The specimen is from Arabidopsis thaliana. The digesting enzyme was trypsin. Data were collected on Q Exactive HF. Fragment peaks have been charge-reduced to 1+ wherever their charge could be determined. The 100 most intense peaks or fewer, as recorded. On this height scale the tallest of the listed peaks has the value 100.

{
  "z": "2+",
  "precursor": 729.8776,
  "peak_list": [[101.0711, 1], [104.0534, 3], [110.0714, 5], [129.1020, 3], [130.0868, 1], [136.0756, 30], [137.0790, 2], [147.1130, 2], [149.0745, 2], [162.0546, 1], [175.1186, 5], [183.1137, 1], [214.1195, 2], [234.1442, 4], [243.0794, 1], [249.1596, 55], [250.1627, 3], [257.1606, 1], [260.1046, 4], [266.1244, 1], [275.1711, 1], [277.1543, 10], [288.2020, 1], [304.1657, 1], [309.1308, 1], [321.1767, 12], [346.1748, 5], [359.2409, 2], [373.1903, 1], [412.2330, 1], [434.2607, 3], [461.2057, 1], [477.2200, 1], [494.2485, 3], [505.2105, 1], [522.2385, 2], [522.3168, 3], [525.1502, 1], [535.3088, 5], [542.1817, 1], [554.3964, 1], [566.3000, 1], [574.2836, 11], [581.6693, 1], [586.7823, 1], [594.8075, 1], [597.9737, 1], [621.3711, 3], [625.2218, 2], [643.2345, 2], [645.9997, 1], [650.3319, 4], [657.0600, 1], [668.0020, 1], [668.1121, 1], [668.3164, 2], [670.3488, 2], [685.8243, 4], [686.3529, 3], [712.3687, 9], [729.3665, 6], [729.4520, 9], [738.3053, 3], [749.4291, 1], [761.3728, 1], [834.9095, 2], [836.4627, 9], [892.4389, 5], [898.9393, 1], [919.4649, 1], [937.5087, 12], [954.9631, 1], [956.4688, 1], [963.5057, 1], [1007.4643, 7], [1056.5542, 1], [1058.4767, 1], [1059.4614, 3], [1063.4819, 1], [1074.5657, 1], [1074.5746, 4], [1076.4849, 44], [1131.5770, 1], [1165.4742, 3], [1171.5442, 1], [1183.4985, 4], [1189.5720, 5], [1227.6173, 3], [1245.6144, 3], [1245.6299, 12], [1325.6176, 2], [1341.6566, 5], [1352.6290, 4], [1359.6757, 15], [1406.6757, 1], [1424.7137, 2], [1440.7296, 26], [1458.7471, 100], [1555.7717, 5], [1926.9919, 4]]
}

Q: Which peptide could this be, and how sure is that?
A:
* VNGGGHTSQVYAIR (confident, 99%)

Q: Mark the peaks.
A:
ion	m/z
imm(Q)	101.0711
imm(H)	110.0714
imm(Y)	136.0756
imm(Y) 13C	137.0790
y1	175.1186
b2	214.1195
y2	288.2020
GGGH internal	309.1308
y3	359.2409
a6	494.2485
b6-NH3	505.2105
b6	522.2385
y10(2+)	566.3000
y11(2+)	594.8075
y5	621.3711
y6	749.4291
y7	836.4627
y8	937.5087
y9-H2O	1056.5542
y9	1074.5746
b12	1171.5442
y12-H2O	1227.6173
y12	1245.6299
y13-H2O	1341.6566
y13	1359.6757
precursor	1458.7471

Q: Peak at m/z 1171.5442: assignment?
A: m/z 1171.5442 represents b12, namely the first 12 residues (VNGGGHTSQVYA), charge 1+.

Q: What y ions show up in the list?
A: y1, y2, y3, y5, y6, y7, y8, y9, y10, y11, y12 and y13.

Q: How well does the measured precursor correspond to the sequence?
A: The deviation from the calculated m/z of 729.8760 is +2.1 ppm.